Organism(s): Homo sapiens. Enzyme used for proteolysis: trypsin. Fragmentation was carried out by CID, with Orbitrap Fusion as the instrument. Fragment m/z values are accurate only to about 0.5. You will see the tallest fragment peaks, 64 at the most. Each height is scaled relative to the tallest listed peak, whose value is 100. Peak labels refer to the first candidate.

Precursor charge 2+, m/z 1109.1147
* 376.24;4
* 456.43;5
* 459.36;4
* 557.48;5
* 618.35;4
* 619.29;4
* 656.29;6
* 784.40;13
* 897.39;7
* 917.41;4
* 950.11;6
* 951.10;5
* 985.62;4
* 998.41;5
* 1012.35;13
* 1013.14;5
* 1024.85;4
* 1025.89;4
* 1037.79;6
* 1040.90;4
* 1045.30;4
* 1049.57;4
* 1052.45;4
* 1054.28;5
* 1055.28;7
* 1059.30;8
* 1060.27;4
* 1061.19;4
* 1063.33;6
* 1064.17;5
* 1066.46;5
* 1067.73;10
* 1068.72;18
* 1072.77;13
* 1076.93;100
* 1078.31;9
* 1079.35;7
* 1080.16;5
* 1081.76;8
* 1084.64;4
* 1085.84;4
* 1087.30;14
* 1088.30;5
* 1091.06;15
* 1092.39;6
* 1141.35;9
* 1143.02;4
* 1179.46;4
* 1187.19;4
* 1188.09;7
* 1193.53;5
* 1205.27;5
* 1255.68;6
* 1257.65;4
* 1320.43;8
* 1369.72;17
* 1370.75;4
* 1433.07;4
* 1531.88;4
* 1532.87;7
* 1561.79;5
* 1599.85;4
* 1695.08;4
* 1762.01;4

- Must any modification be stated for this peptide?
  Yes. The peptide carries the following: a TMT 6/10/11-plex tag on the N-terminus, oxidation on M14 and a TMT 6/10/11-plex tag on K15.

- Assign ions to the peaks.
  y(1)	376.24
y(9)	1320.43
y(11)	1561.79
b(4)	656.29
b(5)	784.40
b(6)	897.39
b(7)	1012.35
b(8)	1141.35
b(9)	1255.68
b(10)	1369.72
y(7)-17	1059.30
y(7)-17 iso1	1060.27
b(10) iso1	1370.75

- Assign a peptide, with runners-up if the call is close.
  #1 [+229.1629]-IITVQLDENNPVEM[+15.9949]K[+229.1629] - high

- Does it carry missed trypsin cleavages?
  Zero missed sites.

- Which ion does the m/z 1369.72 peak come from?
  The signal at m/z 1369.72 is annotated b(10): the first 10 residues (IITVQLDENN), charge 1+.

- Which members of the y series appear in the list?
  y1, y9 and y11.

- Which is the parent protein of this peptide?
  Laminin subunit alpha-1 (LAMA1, P25391), residues 2594 to 2608.